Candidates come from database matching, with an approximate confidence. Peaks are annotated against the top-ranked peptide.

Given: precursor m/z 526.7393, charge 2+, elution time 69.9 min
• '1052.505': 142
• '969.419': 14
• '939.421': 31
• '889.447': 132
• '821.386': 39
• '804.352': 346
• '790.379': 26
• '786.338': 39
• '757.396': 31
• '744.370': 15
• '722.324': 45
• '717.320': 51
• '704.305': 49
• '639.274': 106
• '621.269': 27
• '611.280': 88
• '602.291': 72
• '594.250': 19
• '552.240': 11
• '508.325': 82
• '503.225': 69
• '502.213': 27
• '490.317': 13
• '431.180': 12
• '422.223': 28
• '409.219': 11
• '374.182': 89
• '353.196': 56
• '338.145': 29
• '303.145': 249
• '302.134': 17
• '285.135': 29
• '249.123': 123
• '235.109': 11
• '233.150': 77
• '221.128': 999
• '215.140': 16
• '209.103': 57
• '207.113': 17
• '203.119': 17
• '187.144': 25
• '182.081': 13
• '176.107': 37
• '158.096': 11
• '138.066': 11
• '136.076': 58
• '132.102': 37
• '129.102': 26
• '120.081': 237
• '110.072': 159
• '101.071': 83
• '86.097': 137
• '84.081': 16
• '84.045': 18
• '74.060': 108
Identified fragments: y2 at 303.145; y3 at 374.182; y4 at 503.225; y5 at 602.291; y6 at 717.320; y7 at 804.352; b2 at 249.123; y2-H2O at 285.135; y7-H2O at 786.338; a1 at 74.060; a2 at 221.128; int. FS-CO at 207.113; int. AH at 209.103; int. FS at 235.109; int. SDV at 302.134; int. EAH at 338.145; int. SDVE at 431.180; immonium E-H2O at 84.045; immonium H at 110.072; immonium F at 120.081
Putative IDs:
1. TFSDVEAHF - 0.99
Chemical formula: C48H65N11O16
Monoisotopic mass: 1051.4611 Da
Error: +2.8 ppm
Share of listed intensity explained: 64%
Source protein: Zinc finger protein 280C (ZNF280C, Q8ND82)
Location: 424-432
Order not fixed by the main ion series: T1-F2, H8-F9

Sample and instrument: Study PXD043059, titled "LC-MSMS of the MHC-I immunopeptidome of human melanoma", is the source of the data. The origin of the sample is Homo sapiens. Experimental condition: extract: MHC class I immunoprecipitated peptides. Peptides analyzed as is, no protease digest. The mass spectrometer was orbitrap.